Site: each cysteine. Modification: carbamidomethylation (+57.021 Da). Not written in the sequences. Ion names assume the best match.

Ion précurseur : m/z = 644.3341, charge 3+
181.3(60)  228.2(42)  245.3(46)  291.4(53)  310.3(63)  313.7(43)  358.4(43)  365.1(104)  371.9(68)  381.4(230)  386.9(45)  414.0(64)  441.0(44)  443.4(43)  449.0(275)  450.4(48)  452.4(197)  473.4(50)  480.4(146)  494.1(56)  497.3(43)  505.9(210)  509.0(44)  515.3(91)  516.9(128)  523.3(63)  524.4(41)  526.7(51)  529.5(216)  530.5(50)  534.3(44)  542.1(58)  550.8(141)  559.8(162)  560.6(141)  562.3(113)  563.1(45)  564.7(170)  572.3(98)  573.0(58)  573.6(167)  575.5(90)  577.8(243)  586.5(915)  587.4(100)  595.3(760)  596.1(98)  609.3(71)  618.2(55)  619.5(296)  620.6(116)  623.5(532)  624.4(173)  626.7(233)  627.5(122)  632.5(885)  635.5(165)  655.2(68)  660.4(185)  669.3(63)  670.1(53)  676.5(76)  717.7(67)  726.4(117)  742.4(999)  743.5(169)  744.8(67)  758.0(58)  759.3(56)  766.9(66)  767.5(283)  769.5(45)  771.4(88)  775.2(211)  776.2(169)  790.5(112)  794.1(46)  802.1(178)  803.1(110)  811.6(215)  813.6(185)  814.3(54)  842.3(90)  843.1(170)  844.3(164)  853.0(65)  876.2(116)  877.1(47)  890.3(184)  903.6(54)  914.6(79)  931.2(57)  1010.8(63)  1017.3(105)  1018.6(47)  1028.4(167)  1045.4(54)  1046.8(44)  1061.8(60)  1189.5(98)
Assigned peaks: 181.3: y(1); 310.3: y(2); 365.1: b(3); 381.4: y(3); 452.4: b(8)²⁺; 480.4: y(4); 550.8: b(10)-H2O²⁺; 559.8: b(10)²⁺; 575.5: b(5); 586.5: b(11)-H2O²⁺; 595.3: y(5); 596.1: y(5) iso1; 676.5: b(6); 742.4: y(6); 743.5: y(6) iso1; 775.2: y(14)-H2O²⁺; 790.5: b(7); 811.6: b(15)²⁺; 813.6: y(7); 876.2: b(16)²⁺; 903.6: b(8); 914.6: y(8); 1028.4: y(9); 1189.5: b(11)
Match: K(+6)DDPLTNLNTAFDVAER(+6)
Match confidence: very high
Formula: C70[13C]12H131N23O30
Backbone bonds with an ion: 13 of 16
Source protein: Alpha-actinin-1 (Actn1, Q7TPR4)
Location: 198-214

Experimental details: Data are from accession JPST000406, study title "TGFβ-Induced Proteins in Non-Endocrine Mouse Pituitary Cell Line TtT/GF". The biological material was derived from Mus musculus. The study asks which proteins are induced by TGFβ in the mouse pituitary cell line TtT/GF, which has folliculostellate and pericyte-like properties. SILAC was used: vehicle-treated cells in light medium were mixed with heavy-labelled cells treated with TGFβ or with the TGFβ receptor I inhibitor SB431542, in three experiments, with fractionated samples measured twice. Conditions of this sample: strain: TtT/GF; material: cultured cells; silac mix: vehicle (light) and TGFβ (heavy); fraction: fraction 2. The proteins had been digested by trypsin. Spectra from LTQ Orbitrap. Expect fragment mass errors of up to 0.5 m/z.